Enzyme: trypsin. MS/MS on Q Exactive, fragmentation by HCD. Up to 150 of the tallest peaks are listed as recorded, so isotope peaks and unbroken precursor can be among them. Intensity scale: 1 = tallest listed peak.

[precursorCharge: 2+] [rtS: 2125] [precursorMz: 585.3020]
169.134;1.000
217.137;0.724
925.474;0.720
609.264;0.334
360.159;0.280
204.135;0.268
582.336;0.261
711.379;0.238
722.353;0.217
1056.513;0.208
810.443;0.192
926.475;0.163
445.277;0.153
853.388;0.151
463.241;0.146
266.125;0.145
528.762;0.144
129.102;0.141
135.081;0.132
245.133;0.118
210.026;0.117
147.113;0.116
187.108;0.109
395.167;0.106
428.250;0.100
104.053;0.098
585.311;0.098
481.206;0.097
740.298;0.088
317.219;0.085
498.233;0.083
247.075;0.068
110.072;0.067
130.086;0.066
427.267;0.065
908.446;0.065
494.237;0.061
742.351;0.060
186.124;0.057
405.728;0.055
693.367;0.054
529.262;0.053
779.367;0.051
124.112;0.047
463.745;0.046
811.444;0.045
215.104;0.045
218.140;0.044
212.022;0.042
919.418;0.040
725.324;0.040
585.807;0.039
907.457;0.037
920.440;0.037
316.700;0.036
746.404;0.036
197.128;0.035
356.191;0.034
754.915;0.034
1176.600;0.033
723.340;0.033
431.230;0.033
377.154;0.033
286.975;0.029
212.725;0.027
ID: LMDVEHQIGK
Est. probability: 99%
Competing matches: none
Modifications: none
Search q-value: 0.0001
Order not fixed by the main ion series: none
Ion assignments:
- 217.137: a2
- 925.474: y8
- 360.159: b3
- 204.135: y2
- 582.336: y5
- 711.379: y6
- 1056.513: y9
- 810.443: y7
- 926.475: y8 isotope
- 445.277: y4
- 853.388: b7
- 463.241: y8^2+
- 266.125: HQ internal
- 528.762: y9^2+
- 129.102: y1-H2O
- 245.133: b2
- 147.113: y1
- 187.108: y2-NH3
- 395.167: EHQ internal
- 428.250: y4-NH3
- 104.053: immonium M
- 481.206: DVEH internal
- 317.219: y3
- 247.075: MD internal
- 110.072: immonium H
- 130.086: y1-NH3
- 427.267: y4-H2O
- 908.446: y8-NH3
- 494.237: VEHQ internal
- 186.124: y2-H2O
- 405.728: y7^2+
- 693.367: y6-H2O
- 529.262: y9^2+ isotope
- 463.745: y8^2+ isotope
- 811.444: y7 isotope
- 215.104: DV internal
- 218.140: a2 isotope
- 725.324: b6
- 907.457: y8-H2O
- 356.191: y6^2+